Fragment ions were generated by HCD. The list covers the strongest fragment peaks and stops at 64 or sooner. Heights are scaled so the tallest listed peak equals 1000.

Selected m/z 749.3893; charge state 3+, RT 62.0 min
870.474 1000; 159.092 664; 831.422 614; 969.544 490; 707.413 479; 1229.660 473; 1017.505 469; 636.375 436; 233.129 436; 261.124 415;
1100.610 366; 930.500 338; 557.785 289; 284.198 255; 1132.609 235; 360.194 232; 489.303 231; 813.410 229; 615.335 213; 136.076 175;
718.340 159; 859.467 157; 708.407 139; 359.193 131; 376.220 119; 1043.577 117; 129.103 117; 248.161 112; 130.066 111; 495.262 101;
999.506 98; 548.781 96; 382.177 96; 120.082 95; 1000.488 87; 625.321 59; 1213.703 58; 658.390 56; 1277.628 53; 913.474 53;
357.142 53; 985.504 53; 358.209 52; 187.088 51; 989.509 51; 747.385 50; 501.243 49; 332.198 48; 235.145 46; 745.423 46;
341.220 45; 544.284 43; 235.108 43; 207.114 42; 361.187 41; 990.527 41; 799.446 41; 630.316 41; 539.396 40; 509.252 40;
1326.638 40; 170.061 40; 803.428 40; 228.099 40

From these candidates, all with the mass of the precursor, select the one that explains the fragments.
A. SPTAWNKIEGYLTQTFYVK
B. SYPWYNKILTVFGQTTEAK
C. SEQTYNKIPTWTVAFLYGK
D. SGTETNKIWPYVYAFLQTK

Answer D: SGTETNKIWPYVYAFLQTK. Matched fragment ions of the b and y series: 0 for A, 0 for B, 0 for C and 16 for D.

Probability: 0.99
Annotated peaks: 120.082 = imm F, 129.103 = y1-18, 136.076 = imm Y, 159.092 = imm W, 207.114 = internal YA-28, 228.099 = b3-18, 233.129 = internal PY-28, 235.108 = internal YA, 248.161 = y2, 261.124 = internal PY, 332.198 = internal AFL, 357.142 = b4-18, 358.209 = y3-18, 359.193 = y3-17, 360.194 = internal PYV, 376.220 = y3, 382.177 = internal YAF, 489.303 = y4, 495.262 = internal YAFL, 509.252 = b9(2+), 548.781 = b10-18(2+), 557.785 = b10(2+), 615.335 = y10(2+), 630.316 = b11-18(2+), 636.375 = y5, 707.413 = y6, 718.340 = b7, 803.428 = a8, 813.410 = b8-18, 831.422 = b8, 870.474 = y7, 969.544 = y8, 989.509 = a9, 1000.488 = b9-17, 1017.505 = b9, 1132.609 = y9, 1229.660 = y10, 1277.628 = b11